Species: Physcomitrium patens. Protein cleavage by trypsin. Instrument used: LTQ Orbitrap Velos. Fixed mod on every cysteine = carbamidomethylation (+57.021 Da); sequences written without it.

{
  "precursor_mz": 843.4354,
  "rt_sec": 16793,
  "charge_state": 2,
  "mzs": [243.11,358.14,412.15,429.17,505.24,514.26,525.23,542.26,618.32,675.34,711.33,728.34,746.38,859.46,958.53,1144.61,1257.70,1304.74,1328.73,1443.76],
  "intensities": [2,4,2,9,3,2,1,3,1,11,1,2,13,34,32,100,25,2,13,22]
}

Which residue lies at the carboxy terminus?
Arginine, symbol R.

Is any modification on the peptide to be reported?
No, none.

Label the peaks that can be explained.
1144.61 y11; 859.46 y9; 958.53 y10; 1257.70 y12; 1443.76 y14; 1328.73 y13; 746.38 y8; 675.34 y7; 429.17 b4; 358.14 b3; 542.26 b5; 505.24 y5; 728.34 b6; 412.15 b4-NH3; 243.11 b2; 514.26 a5; 618.32 y6; 525.23 b5-NH3

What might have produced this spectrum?
NQDAIWVLAGISGEGR [very high]